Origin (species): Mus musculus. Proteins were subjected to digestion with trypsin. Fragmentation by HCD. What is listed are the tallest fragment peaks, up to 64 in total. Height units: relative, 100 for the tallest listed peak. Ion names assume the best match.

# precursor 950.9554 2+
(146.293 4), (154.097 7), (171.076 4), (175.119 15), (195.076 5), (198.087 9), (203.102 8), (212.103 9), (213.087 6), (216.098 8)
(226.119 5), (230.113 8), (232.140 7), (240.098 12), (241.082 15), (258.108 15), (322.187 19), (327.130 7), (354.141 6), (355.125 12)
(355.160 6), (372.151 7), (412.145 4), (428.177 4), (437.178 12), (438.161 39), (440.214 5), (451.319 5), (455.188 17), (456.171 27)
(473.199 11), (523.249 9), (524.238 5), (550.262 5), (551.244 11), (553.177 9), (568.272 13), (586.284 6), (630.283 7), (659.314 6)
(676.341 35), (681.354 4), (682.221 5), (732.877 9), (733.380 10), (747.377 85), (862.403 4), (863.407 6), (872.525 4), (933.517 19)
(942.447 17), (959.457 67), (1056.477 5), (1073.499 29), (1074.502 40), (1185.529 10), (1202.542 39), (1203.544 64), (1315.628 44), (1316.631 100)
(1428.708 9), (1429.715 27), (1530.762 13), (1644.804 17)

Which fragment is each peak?
y6 at 747.377; y8 at 959.457; y11 at 1315.628; y10 at 1202.542; y5 at 676.341; y9 at 1073.499; b4-NH3 at 456.171; y2 at 322.187; b8 at 942.447; b4-H2O at 455.188; y1 at 175.119; b2 at 258.108; b2-NH3 at 241.082; b5-H2O at 568.272; b2-H2O at 240.098; b3-NH3 at 355.125; b4 at 473.199; internal-NT-H2O at 198.087; internal-NP at 212.103; y12 at 1428.708; internal-NT at 216.098; a2 at 230.113; b3 at 372.151; internal-NPD at 327.130; b3-H2O at 354.141; internal-PQE at 355.160; y5-NH3 at 659.314; internal-PD at 213.087; b5 at 586.284; y9-NH3 at 1056.477; internal-PQ at 226.119; y7 at 862.403; b6-H2O at 681.354

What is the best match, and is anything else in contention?
QENTIIENPDAPQEFR
Estimated probability: 99%
Could also be: n/a